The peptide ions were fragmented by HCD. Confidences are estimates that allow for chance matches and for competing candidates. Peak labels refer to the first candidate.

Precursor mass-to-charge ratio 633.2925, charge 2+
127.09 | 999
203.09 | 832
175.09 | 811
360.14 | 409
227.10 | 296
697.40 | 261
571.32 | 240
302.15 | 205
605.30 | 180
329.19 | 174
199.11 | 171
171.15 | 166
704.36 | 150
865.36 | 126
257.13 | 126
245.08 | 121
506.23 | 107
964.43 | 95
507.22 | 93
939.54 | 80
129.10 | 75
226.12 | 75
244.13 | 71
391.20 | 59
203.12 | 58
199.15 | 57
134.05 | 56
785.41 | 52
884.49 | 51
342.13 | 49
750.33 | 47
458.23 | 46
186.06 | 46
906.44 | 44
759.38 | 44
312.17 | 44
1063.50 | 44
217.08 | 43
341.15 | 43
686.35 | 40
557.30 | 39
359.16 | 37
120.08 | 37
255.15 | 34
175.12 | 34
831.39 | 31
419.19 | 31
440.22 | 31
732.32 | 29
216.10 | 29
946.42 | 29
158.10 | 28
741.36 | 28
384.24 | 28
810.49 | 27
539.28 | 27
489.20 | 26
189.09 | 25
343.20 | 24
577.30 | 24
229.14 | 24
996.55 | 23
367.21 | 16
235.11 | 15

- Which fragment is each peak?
  b(2): 203.09
a(2): 175.09
y(3): 360.14
internal PE: 227.10
b(3): 302.15
internal PE-CO: 199.11
internal VV-CO: 171.15
y(7): 865.36
y(2)-H2O: 245.08
internal DKDF: 506.23
y(8): 964.43
y(4): 507.22
internal DK: 244.13
internal KDF: 391.20
internal VV: 199.15
y(1): 134.05
y(3)-H2O: 342.13
y(6): 750.33
internal VDKD: 458.23
b(8): 906.44
b(7): 759.38
y(9): 1063.50
internal DKD: 359.16
Imm-F: 120.08
y(6)-H2O: 732.32
y(8)-H2O: 946.42
b(7)-H2O: 741.36
y(4)-H2O: 489.20
internal VDK: 343.20

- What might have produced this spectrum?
  AMVVDKDFPED
Chance of being right: 99%
Close rivals: none close

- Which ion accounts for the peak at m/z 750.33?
  At m/z 750.33: y(6), corresponding to the last 6 residues (KDFPED), charge 1+.